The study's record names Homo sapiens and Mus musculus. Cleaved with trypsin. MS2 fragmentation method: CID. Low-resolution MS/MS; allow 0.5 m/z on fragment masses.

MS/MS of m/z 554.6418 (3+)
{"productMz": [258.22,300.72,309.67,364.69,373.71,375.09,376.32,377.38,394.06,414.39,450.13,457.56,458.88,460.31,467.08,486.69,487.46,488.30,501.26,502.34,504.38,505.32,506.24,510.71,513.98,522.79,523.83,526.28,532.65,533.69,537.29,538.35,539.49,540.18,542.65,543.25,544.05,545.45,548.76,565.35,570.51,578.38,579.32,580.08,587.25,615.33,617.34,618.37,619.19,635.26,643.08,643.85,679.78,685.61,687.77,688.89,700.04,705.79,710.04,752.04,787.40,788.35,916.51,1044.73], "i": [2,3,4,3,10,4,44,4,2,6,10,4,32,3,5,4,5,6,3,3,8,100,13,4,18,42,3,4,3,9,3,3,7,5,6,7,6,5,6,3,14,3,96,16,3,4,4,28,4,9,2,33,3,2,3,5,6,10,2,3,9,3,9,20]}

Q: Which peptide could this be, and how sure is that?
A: (+229.16)-IASNGDEQLEK(+229.16) - 0.99

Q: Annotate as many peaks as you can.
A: 373.71 y4 2+; 376.32 y1; 377.38 y1 isotope; 414.39 b2; 458.88 b7 2+; 488.30 y2-NH3; 501.26 b3; 505.32 y2; 506.24 y2 isotope; 513.98 b8-H2O 2+; 522.79 b8 2+; 570.51 b9-H2O 2+; 579.32 b9 2+; 615.33 b4; 618.37 y3; 619.19 y3 isotope; 643.85 b10 2+; 787.40 b6; 788.35 b6 isotope; 916.51 b7

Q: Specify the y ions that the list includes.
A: y1, y2, y3 and y4.

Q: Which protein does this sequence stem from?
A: Rab GTPase-activating protein 1-like (Rabgap1l, A6H6A9, Mus musculus), residues 47 to 57.

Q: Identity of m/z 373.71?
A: Assignment for m/z 373.71: y4 2+, i.e. the last 4 residues (QLEK), charge 2+.

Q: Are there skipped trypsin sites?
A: None present.